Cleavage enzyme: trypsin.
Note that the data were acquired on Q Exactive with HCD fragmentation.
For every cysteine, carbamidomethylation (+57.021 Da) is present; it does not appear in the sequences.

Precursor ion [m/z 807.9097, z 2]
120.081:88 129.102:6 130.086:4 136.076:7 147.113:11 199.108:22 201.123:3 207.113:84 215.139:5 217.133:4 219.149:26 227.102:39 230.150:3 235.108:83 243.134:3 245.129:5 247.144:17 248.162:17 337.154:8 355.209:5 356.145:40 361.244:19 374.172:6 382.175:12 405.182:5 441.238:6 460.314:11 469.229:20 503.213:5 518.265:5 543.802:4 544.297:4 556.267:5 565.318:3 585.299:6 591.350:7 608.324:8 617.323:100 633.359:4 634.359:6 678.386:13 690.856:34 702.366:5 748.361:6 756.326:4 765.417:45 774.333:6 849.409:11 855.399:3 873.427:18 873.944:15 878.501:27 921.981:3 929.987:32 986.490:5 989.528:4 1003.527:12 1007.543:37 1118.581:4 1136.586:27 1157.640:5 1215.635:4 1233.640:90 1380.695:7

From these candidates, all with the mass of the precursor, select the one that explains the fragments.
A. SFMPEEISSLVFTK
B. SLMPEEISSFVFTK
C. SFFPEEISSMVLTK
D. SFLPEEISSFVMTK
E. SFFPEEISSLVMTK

Final answer: C, SFFPEEISSMVLTK. Matched b and y fragment ions: 5 for A, 3 for B, 16 for C, 5 for D and 14 for E.

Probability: 99%
Annotation: y1 at 147.113; y2 at 248.162; y3 at 361.244; y4 at 460.314; y5 at 591.350; y6 at 678.386; y7 at 765.417; y8 at 878.501; y9 at 1007.543; y10 at 1136.586; y11 at 1233.640; y11^2 at 617.323; y12 at 1380.695; y12^2 at 690.856; b2 at 235.108; b3 at 382.175; y1-H2O at 129.102; y1-NH3 at 130.086; y2-H2O at 230.150; y9-H2O at 989.528; y10-H2O at 1118.581; y11-H2O at 1215.635; y11-H2O^2 at 608.324; a2 at 207.113; int. PE-CO at 199.108; int. IS at 201.123; int. LT at 215.139; int. FP-CO at 217.133; int. PE at 227.102; int. EI at 243.134; int. FP at 245.129; int. PEE at 356.145; int. FPE at 374.172; int. SSMV at 405.182; int. PEEI at 469.229; int. FPEE at 503.213; Imm-F at 120.081